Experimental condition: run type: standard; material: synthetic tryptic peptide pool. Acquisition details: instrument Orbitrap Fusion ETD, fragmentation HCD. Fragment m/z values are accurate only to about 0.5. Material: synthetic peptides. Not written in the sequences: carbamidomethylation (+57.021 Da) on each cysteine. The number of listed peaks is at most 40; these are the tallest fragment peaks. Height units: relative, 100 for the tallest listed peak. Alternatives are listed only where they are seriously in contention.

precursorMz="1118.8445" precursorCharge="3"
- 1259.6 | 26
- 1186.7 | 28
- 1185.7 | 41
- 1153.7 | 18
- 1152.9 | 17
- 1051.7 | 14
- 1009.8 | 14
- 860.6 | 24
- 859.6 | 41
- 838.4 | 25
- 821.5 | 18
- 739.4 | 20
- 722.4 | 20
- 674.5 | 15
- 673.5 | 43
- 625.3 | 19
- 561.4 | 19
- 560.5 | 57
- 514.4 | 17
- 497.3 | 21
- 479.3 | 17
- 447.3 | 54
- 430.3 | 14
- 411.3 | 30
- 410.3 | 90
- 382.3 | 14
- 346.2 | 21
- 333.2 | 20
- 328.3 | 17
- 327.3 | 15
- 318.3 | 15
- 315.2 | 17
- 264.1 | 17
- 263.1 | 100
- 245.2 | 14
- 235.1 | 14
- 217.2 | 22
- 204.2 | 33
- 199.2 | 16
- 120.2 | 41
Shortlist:
1) M[+15.9949]DFSQNVNVSSLSGHNYLCPNDWLLNEGK: 0.99
Modified residues: oxidation on M1
Error: +1.1 ppm
Share of listed intensity explained: 84%
Backbone bonds with an ion: 14 of 28
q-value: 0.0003
Matched peaks: immonium F (120.2) | y2 (204.2) | a2 (235.1) | b2-H2O (245.2) | b2 (263.1) | y3-H2O (315.2) | y3 (333.2) | a3 (382.3) | b3 (410.3) | b3 13C (411.3) | y4-NH3 or y7++ (430.3) | y4 (447.3) | b4-H2O (479.3) | b4 (497.3) | y5 (560.5) | y5 13C (561.4) | b5 (625.3) | y6 (673.5) | y6 13C (674.5) | b6-NH3 (722.4) | b6 (739.4) | b7-NH3 (821.5) | b7 (838.4) | y7 (859.6) | y7 13C (860.6) | b9 (1051.7) | y20++ (1152.9) | y10 (1185.7) | y10 13C (1186.7) | y22++ (1259.6)